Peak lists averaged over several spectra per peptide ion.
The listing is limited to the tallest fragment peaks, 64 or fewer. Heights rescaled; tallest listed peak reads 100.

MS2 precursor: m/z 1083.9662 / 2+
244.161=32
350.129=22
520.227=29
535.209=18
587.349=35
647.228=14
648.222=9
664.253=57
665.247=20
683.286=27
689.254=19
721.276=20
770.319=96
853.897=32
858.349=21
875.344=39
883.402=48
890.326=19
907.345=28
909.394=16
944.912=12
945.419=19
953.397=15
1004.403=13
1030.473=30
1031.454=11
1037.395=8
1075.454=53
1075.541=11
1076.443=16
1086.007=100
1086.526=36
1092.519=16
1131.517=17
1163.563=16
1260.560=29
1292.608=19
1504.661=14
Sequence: DYAANEGWETFLSYEDTR (near certain, 99%)
Modifications: none; Elemental formula: C96H131N23O35; Intensity explained: 56%; Backbone bonds with an ion: 12 of 17
Peaks accounted for: 520.23 is y4+, 683.29 is y5+, 770.32 is y6+, 883.40 is y7+, 1030.47 is y8+, 1131.52 is y9+, 1260.56 is y10+, 909.39 is y15++, 944.91 is y16++, 350.13 is b3+, 535.21 is b5+, 664.25 is b6+, 721.28 is b7+, 907.35 is b8+, 647.23 is b6-NH3+, 890.33 is b8-NH3+, 1075.45 is precursor-NH3++, 648.22 is b6-NH3+ 13C, 665.25 is b6+ 13C, 945.42 is y16++ 13C

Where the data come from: Taxonomy: Zea mays. Fragmentation technique: CID.